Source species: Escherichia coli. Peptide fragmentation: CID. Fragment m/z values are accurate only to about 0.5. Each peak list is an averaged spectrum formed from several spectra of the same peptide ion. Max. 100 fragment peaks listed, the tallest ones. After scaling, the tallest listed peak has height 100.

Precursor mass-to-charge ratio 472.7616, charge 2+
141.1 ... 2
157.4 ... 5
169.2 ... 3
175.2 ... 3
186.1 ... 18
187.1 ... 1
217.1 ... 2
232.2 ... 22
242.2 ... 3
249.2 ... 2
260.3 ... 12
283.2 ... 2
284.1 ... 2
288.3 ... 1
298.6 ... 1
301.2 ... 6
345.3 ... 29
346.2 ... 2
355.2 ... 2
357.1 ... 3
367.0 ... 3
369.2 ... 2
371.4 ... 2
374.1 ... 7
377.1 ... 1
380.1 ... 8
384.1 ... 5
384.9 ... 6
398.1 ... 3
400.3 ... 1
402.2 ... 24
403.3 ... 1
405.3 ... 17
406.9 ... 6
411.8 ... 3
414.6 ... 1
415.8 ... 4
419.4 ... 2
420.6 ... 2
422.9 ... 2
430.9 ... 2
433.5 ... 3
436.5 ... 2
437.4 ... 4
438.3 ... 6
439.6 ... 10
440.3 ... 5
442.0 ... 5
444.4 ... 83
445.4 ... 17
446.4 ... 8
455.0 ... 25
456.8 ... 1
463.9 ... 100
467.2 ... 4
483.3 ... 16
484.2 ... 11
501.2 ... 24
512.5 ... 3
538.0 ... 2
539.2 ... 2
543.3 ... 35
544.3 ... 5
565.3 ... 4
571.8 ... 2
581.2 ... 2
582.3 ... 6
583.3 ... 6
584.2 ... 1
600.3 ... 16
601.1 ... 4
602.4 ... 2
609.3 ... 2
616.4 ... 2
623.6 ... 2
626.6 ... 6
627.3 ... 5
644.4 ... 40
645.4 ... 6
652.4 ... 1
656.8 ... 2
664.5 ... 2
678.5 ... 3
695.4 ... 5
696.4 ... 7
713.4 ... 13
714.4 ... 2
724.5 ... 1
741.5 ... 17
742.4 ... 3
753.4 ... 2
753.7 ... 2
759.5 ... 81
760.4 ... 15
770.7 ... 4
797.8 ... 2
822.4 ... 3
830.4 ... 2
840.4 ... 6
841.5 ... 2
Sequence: NADTVVIGR, 99%
Mods: none | Calculated mass: 943.5087 Da | Matched intensity: 69% | Source protein: Lipoate-protein ligase A (lplA, P32099) | Species: Escherichia coli
Assigned peaks: y1 175.2, y2 232.2, y3 345.3, y4 444.4, y5 543.3, y6 644.4, y7 759.5, b2 186.1, b3 301.2, b4 402.2, b5 501.2, b6 600.3, b7 713.4, y7-H2O 741.5, b3-NH3 284.1, b4-H2O 384.1, b5-H2O 483.3, b6-H2O 582.3, b7-H2O 695.4, b7-NH3 696.4, b8-NH3 753.4, precursor-H2O++ 463.9, b4 isotope 403.3, y4 isotope 445.4, y5 isotope 544.3, y6 isotope 645.4, b7 isotope 714.4, y7 isotope 760.4